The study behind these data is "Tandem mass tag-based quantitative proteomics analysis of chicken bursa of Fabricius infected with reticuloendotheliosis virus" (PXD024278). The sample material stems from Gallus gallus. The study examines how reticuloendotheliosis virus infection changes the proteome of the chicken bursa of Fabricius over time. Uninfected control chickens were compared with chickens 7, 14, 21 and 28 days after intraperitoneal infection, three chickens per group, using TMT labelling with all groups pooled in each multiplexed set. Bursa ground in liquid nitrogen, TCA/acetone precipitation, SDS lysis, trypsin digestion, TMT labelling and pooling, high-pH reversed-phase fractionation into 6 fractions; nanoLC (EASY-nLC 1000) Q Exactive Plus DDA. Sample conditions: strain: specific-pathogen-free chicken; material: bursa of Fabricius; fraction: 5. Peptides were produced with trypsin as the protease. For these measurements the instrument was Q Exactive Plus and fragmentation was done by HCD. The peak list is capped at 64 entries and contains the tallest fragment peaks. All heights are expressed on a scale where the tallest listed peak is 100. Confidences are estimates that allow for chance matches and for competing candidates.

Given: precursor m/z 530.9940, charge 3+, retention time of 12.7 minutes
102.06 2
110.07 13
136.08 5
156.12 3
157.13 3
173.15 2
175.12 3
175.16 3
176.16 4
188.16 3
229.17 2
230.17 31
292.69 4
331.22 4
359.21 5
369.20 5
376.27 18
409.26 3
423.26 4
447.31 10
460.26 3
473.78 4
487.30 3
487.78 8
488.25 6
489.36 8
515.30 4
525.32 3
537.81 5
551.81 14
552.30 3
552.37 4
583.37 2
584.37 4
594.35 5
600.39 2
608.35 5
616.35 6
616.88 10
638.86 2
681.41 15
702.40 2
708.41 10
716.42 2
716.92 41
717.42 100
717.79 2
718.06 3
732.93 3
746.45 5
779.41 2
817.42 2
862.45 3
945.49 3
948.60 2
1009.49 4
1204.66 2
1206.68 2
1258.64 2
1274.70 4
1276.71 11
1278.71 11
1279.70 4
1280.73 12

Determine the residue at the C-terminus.
Lysine, written K.

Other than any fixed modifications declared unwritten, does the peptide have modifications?
Yes, it carries a TMT 6/10/11-plex tag on the N-terminus, a TMT 6/10/11-plex tag on K3 and a TMT 6/10/11-plex tag on K7.

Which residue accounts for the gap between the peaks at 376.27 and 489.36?
The peaks are 113.09 apart, matching leucine or isoleucine (L/I) with residue mass 113.08.

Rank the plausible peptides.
{"[+229.1629]-EEK[+229.1629]EQIK[+229.1629]": "very high"}

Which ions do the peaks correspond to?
{"imm. E": 102.06, "tag ion": 230.17, "a1": 331.22, "b1": 359.21, "y1": 376.27, "b3^2+": 423.26, "a2": 460.26, "b4^2+": 487.78, "b2": 488.25, "y2": 489.36, "p-NH3^3+": 525.32, "b5^2+": 551.81, "y5^2+": 552.37, "y3-NH3": 600.39, "b6^2+": 608.35, "y6^2+": 616.88, "y4": 746.45}
Probable co-eluting peptide: [+229.1629]-DAVTYTEHAK[+229.1629], charge 3, m/z 531.63; its peaks: y2 447.31, b3 515.30, y3 584.37, b4 616.35, b5 779.41